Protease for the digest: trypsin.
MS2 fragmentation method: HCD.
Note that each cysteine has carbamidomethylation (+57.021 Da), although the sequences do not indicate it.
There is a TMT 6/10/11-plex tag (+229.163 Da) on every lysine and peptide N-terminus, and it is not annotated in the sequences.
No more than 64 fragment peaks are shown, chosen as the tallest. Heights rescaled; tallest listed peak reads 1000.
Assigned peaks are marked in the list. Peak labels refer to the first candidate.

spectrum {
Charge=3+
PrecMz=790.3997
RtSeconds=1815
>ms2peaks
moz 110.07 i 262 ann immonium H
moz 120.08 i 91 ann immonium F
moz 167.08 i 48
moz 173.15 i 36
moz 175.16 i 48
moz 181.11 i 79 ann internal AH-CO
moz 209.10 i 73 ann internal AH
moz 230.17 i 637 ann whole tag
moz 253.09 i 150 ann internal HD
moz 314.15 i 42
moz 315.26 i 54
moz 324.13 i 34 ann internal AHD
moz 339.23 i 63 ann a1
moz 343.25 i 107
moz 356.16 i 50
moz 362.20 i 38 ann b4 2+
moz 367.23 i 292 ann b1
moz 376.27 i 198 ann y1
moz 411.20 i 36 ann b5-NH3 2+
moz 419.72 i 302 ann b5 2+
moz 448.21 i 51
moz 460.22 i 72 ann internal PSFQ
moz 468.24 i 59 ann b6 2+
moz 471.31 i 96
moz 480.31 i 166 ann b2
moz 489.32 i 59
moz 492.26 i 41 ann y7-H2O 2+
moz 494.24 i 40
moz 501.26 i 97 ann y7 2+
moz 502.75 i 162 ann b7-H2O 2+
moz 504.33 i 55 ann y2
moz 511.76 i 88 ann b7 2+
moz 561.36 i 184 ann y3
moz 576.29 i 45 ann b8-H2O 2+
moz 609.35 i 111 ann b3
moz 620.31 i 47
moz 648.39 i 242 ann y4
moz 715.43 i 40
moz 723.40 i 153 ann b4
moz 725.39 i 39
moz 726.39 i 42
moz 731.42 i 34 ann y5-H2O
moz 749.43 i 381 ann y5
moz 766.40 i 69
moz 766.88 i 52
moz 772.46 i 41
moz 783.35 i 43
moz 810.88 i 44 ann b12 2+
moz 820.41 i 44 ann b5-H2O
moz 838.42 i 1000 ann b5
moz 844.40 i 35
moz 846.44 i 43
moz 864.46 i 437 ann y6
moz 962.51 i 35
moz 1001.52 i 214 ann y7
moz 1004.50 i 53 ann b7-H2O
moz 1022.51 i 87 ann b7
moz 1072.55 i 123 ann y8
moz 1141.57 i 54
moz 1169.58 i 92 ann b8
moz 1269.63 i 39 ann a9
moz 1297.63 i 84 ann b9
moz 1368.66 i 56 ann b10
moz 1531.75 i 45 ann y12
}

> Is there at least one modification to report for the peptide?
Nope.

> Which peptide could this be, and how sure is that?
* HLENDPSFQAHDTSGQK | confident, 99%

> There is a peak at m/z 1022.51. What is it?
Ion: b7. m/z: 1022.51. Corresponds to the first 7 residues (HLENDPS), charge 1+.